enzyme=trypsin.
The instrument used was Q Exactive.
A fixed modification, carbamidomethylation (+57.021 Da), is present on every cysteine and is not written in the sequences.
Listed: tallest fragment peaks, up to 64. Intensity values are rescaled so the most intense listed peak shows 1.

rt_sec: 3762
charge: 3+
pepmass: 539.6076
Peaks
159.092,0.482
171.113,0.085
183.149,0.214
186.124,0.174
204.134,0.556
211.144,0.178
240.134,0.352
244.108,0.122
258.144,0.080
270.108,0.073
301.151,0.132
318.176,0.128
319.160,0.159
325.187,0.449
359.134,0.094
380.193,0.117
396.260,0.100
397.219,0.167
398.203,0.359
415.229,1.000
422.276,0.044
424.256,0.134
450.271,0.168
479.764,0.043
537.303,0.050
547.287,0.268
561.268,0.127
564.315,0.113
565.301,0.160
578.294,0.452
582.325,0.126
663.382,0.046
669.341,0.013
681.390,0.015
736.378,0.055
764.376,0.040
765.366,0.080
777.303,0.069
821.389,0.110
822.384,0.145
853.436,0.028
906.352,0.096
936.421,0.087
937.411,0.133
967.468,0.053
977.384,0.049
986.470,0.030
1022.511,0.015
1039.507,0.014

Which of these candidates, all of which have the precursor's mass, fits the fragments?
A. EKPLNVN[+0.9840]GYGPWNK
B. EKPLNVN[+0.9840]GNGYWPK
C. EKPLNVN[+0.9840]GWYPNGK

C
The b and y ion matches total 7 for A, 8 for B and 12 for C.

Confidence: 98%
Matched peaks: 415.229 (y4), 204.134 (y2), 159.092 (imm. W), 578.294 (y5), 325.187 (int. PLN), 398.203 (y4-NH3), 240.134 (b2-H2O), 183.149 (int. PL-CO), 211.144 (int. PL), 186.124 (y2-H2O), 450.271 (b4-H2O), 397.219 (y4-H2O), 565.301 (b5-NH3), 424.256 (int. PLNV), 301.151 (y3-NH3), 318.176 (y3), 561.268 (y5-NH3), 582.325 (b5), 244.108 (int. GW), 564.315 (b5-H2O), 821.389 (y7), 359.134 (int. N[+0.9840]GW), 936.421 (y8), 258.144 (b2), 663.382 (b6-H2O), 764.376 (y6), 853.436 (b8), 681.390 (b6), 1039.507 (b9)